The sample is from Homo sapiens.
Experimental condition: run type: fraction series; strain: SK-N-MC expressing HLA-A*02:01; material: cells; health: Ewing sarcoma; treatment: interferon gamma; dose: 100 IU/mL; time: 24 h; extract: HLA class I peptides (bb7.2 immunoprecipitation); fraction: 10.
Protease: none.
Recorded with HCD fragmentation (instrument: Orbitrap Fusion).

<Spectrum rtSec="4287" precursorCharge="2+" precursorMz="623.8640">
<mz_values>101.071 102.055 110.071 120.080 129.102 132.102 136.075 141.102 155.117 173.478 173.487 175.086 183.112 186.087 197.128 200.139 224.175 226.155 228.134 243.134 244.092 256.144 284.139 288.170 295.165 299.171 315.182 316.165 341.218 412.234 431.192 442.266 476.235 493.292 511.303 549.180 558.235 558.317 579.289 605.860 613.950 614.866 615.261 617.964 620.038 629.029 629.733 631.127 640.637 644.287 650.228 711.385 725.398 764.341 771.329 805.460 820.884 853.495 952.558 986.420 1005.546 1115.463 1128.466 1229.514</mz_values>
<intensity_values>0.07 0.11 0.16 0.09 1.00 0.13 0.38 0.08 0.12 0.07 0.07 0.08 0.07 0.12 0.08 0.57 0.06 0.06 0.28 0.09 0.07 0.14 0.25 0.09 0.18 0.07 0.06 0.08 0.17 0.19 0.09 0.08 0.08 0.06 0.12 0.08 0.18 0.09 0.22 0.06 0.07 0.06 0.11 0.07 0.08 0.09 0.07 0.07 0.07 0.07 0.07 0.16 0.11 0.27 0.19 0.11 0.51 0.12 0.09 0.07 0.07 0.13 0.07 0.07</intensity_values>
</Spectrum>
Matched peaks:
132.102  y1 +L
295.165  y2 +Y
805.460  y6
1005.546  y8 +AE
442.266  b4
725.398  b6 +PW
853.495  b7 +K
952.558  b8 +V
558.317  b9 2+ +Y
224.175  b2-H2O
102.055  immonium E
136.075  immonium Y
Leading candidate: KLAEPWKVYL
Reliability: 0.99
Runners-up: none
Calculated mass: 1245.7121 Da
Error: +1.0 ppm
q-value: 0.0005
From protein: Zinc finger protein castor homolog 1 (CASZ1, Q86V15)
Residues: 1001-1010
Protein's organism: Homo sapiens
Neutral mass: 1245.713 Da
Order taken from the database: K1-L2, A3-E4, P5-W6